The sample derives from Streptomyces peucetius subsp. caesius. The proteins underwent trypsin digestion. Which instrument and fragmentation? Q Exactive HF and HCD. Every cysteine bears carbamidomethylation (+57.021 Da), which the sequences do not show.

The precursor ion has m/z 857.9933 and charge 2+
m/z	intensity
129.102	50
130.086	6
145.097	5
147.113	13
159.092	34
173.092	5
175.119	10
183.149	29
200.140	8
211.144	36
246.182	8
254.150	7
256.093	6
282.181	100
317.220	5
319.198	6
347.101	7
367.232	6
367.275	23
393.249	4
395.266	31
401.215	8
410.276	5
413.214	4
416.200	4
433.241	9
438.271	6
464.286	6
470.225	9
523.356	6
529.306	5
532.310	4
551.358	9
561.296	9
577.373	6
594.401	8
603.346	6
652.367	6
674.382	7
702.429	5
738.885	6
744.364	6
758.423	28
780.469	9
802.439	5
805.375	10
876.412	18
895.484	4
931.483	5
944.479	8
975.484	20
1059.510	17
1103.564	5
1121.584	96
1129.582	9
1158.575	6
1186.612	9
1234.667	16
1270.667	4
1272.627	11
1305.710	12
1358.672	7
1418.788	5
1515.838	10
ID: AKPLALPEDKTYAAVK
Confidence: 0.99
Runners-up: n/a
PTMs: none
Calculated monoisotopic mass: 1713.9665 Da
Share of listed intensity explained: 55%
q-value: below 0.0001
Protein: Pyruvate dehydrogenase E1 component (aceE, A0ABY6I4J5)
Species: Streptomyces peucetius
Neutral mass: 1713.972 Da
Order not shown by the fragments: A1-K2, P7-E8, T11-A13
Assignments:
- y1-H2O, 129.102
- y1-NH3, 130.086
- y1, 147.113
- b2, 200.140
- y2, 246.182
- internal-PLA, 282.181
- y3, 317.220
- b4-NH3, 393.249
- internal-PLAL, 395.266
- b4, 410.276
- b5-NH3, 464.286
- internal-PEDK, 470.225
- b10 2+, 532.310
- y10 2+, 561.296
- b6-NH3, 577.373
- b6, 594.401
- y6, 652.367
- y14 2+, 758.423
- y7, 780.469
- y8, 895.484
- y10-H2O, 1103.564
- y10, 1121.584
- y11, 1234.667
- y12, 1305.710
- y13, 1418.788
- y14, 1515.838